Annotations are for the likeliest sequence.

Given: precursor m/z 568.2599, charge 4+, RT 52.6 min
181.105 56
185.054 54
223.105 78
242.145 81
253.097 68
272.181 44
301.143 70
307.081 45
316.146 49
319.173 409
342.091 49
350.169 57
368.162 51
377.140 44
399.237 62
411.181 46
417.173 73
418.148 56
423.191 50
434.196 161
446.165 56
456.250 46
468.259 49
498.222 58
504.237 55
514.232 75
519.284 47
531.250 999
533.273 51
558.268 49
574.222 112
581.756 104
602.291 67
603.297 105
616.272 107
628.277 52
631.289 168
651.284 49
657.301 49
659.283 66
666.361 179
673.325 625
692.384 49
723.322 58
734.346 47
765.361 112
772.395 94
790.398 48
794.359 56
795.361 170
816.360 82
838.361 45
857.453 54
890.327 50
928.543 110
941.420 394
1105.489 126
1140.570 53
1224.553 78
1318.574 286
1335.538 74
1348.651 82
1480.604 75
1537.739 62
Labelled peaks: {"y3 +GSR": 319.173, "y4 +D": 434.196, "y5 +P": 531.250, "y6 +A": 602.291, "y7 +A": 673.325, "y8 +V": 772.395, "b6": 631.289, "b6(2+)": 316.146, "b7 +Y": 794.359, "b8 +F": 941.420, "b18(3+)": 651.284, "y4-17": 417.173, "y5-17": 514.232, "b12-18(2+)": 659.283, "b13-18": 1480.604, "a2": 181.105, "a6": 603.297, "internal SYV": 350.169, "internal GYF": 368.162}
Suggested sequence: AHHDLGYFYGSSYVAAPDGSR [high, 90%]
Molecular formula: C102H140N28O32
Calculated mass: 2269.0188 Da
Precursor mass error: -3.7 ppm
Share of listed intensity explained: 52%
Bond coverage: 9 of 20
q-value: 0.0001
Source protein: Beta-ureidopropionase (Upb1, Q03248)
Species: Rattus norvegicus
Order not fixed by the main ion series: A1-G6, Y9-Y13, G19-R21

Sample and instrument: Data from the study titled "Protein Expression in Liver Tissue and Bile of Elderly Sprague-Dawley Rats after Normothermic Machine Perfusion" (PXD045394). The analysed material came from Rattus norvegicus. Conditions of this sample: strain: Sprague-Dawley; material: liver tissue. Proteolysis: trypsin. The data come from impact II.